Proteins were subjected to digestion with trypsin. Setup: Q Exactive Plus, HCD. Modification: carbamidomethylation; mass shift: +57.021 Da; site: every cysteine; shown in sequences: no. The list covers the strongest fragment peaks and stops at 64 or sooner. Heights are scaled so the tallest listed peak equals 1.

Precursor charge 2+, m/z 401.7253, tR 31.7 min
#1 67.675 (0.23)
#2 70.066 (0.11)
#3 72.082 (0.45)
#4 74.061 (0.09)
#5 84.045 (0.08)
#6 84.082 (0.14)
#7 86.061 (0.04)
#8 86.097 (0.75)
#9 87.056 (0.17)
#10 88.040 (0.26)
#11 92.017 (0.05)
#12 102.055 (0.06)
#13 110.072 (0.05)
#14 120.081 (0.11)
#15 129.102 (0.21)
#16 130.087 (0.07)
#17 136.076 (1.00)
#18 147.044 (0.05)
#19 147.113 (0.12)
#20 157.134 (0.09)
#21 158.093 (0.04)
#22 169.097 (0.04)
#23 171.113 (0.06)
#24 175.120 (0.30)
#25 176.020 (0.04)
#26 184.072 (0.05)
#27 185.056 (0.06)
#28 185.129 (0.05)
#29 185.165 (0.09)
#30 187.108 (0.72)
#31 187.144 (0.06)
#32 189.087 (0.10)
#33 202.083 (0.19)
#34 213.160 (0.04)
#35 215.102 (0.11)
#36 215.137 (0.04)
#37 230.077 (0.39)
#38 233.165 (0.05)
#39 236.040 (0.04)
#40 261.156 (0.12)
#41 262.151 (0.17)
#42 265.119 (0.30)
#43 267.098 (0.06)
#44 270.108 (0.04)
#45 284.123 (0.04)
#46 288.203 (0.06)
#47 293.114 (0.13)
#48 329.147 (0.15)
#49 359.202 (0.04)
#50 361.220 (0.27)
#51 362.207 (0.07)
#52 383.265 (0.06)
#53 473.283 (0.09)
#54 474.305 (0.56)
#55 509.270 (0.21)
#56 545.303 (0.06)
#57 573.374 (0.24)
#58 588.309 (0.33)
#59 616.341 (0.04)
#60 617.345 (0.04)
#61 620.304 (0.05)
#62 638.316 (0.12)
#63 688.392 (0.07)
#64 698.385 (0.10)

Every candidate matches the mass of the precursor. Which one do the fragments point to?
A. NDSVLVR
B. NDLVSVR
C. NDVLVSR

C: NDVLVSR.

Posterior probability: 0.99
Peak assignments:
imm(V) 72.082
imm(L/I) 86.097
a1 87.056
imm(D) 88.040
y1-NH3 158.093
y1 175.120
a2 202.083
b2 230.077
y2 262.151
b3 329.147
y3 361.220
y4 474.305
y5 573.374